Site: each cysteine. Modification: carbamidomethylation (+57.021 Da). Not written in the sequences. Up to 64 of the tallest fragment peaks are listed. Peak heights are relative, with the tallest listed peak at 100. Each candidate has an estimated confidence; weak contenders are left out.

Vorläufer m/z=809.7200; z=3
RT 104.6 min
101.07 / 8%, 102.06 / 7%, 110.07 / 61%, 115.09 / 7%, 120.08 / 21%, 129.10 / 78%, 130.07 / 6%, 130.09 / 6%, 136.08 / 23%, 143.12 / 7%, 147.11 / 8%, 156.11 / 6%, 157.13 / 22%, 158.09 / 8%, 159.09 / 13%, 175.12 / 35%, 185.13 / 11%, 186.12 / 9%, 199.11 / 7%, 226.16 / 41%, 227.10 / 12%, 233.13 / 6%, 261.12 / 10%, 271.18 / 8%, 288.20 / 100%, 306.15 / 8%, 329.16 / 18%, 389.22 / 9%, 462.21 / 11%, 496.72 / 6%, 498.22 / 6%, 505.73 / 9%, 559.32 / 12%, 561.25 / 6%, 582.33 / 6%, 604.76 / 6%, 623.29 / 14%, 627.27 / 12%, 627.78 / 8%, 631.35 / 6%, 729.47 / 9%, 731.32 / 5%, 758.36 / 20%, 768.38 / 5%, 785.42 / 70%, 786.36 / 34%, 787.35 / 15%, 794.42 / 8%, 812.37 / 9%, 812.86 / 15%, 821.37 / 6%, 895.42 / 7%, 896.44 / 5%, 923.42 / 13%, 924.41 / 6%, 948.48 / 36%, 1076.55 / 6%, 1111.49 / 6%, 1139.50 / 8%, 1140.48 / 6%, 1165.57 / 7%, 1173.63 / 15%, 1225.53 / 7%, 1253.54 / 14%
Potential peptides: {"RGDFFYHSENPKYPEVGDLR via the M+1 peak": 0.90}
Monoisotopic mass: 2425.1451 Da
Cleavages seen: 12 of 19
Species: Homo sapiens
Order not fixed by the main ion series: R1-D3, P11-K12, P14-E15, V16-D18
Assigned peaks:
* 175.12 = y1
* 288.20 = y2
* 559.32 = y5
* 785.42 = y7
* 948.48 = y8
* 1173.63 = y10
* 329.16 = b3
* 623.29 = b5
* 786.36 = b6
* 923.42 = b7
* 462.21 = b7^2+
* 505.73 = b8^2+
* 1139.50 = b9
* 1253.54 = b10
* 627.27 = b10^2+
* 821.37 = b13^2+
* 158.09 = y1-NH3
* 271.18 = y2-NH3
* 768.38 = y7-NH3
* 496.72 = b8-H2O^2+
* 561.25 = b9-H2O^2+
* 731.32 = b12-NH3^2+
* 812.37 = b13-H2O^2+
* 812.86 = b13-NH3^2+
* 758.36 = a6
* 895.42 = a7
* 199.11 = int PE-CO
* 226.16 = int PK
* 227.10 = int PE
* 233.13 = int YP-CO
* 261.12 = int YP
* 389.22 = int PKY
* 498.22 = int PEVGD
* 102.06 = imm. E
* 110.07 = imm. H
* 120.08 = imm. F
* 136.08 = imm. Y

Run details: Origin (species): Homo sapiens. Conditions of this sample: material: peripheral blood mononuclear cells; treatment: untreated control; extract: cytoplasmic proteins; method: LC-MS/MS, Q Exactive. Protease for the digest: trypsin. Dissociation method: HCD.